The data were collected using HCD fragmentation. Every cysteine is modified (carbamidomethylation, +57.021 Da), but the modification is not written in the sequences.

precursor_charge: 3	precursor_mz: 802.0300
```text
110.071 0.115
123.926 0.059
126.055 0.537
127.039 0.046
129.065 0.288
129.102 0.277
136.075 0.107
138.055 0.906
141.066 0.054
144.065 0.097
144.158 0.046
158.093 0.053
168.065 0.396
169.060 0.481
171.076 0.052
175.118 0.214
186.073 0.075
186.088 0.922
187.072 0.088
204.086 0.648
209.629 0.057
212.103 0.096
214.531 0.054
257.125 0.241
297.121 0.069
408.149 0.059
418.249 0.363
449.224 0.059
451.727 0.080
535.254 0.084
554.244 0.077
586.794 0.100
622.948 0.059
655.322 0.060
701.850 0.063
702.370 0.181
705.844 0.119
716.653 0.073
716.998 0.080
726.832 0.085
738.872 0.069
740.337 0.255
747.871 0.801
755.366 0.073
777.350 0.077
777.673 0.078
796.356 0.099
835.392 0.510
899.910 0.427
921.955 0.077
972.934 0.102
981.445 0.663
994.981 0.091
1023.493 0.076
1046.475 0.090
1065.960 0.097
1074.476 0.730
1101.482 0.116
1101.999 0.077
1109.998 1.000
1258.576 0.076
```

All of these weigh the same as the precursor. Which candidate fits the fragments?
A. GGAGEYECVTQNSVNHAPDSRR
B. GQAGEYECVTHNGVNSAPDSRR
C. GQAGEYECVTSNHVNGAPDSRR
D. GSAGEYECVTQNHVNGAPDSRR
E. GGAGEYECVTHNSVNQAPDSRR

Pick B, GQAGEYECVTHNGVNSAPDSRR.

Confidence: very strong
Peaks accounted for: y20^2 = 1109.998; b2 = 186.088; y19^2 = 1074.476; y17^2 = 981.445; y15^2 = 835.392; b2-17 = 169.060; y16^2 = 899.910; y3 = 418.249; int(AG) = 129.065; y20^3 = 740.337; b3 = 257.125; y1 = 175.118; y13^2 = 705.844; y20-17^2 = 1101.482; imm(H) = 110.071; imm(Y) = 136.075; y17-17^2 = 972.934; y11^2 = 586.794; prec-17^3 = 796.356; y19-17^2 = 1065.960; int(GE) = 187.072; y8^2 = 451.727; y14^2 = 755.366; y19^3 = 716.653; b4-17 = 297.121; y12^2 = 655.322; y3^2 = 209.629; a2 = 158.093